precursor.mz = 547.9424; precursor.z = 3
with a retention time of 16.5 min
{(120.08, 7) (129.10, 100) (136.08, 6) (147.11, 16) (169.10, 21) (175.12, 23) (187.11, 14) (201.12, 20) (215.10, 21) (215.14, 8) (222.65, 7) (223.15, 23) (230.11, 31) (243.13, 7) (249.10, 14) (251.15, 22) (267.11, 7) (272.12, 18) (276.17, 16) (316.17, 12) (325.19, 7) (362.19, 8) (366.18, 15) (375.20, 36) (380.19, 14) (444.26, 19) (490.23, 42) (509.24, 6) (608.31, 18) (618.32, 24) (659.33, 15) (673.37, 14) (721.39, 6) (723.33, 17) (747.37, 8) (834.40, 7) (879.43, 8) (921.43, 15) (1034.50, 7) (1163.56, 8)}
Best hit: VEHLELSSEKDAER
Reliability: 99%
Mods: none
Error: +2.9 ppm
Intensity explained: 37%
Bond coverage: 10 of 13
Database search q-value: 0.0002
Protein match: Amidohydrolase 3 domain-containing protein (SMACR_01410, A0A8S8ZXU6)
Location: 389-402
Taxon: Sordaria macrospora
Stretches of unproven order: V1-H3, A12-E13
Identified fragments:
175.12 y1 +R
375.20 y3 +AE
490.23 y4 +D
618.32 y5 +K
747.37 y6 +E
834.40 y7 +S
921.43 y8 +S
1034.50 y9 +L
1163.56 y10 +E
366.18 b3 +VEH
608.31 b5 +LE
721.39 b6 +L
509.24 y9-NH3++
201.12 a2
362.19 internal EHL-H2O
380.19 internal EHL

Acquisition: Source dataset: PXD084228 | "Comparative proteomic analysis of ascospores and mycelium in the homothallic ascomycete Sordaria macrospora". Sample from Sordaria macrospora. Mycelium (liquid SWG, 4 days) or ascospores (solid SWG, 9-12 days) ground in liquid nitrogen, lysed; 12% SDS-PAGE lanes cut into 6 slices, in-gel digestion, C18 STAGE tips; nanoLC C18 on Q Exactive HF, data-dependent top-10 HCD. The sample: genotype: wild type; medium: SWG medium. Protease for the digest: trypsin. Run on Q Exactive HF, fragmented with HCD.